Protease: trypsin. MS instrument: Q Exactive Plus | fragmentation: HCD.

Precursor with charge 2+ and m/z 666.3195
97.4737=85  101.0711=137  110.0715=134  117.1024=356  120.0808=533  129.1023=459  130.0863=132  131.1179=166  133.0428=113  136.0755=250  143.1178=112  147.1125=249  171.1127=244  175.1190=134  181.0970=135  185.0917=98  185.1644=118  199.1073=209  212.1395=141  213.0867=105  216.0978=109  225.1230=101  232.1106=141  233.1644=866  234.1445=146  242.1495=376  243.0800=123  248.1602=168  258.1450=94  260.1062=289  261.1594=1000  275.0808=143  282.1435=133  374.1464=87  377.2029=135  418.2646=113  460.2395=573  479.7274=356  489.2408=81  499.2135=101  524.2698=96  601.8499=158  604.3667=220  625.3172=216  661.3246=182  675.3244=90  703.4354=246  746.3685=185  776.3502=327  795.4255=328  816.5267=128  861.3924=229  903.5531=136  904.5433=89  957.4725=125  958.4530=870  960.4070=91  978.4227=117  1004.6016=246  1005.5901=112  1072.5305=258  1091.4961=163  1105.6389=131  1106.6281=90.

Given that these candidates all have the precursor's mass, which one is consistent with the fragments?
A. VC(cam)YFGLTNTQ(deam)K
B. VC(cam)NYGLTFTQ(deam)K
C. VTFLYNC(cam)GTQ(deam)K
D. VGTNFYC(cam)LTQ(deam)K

Option B. The b and y ions that match come to 4 for A, 8 for B, 2 for C and 3 for D.

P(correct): 98%
Peaks accounted for:
y1	147.11
y3	377.20
y4	524.27
y5	625.32
y7	795.43
y9	1072.53
b2	260.11
b3	374.15
y1-18	129.10
y1-17	130.09
y2-18	258.15
a2	232.11
immonium F	120.08
immonium C(cam)	133.04
immonium Y	136.08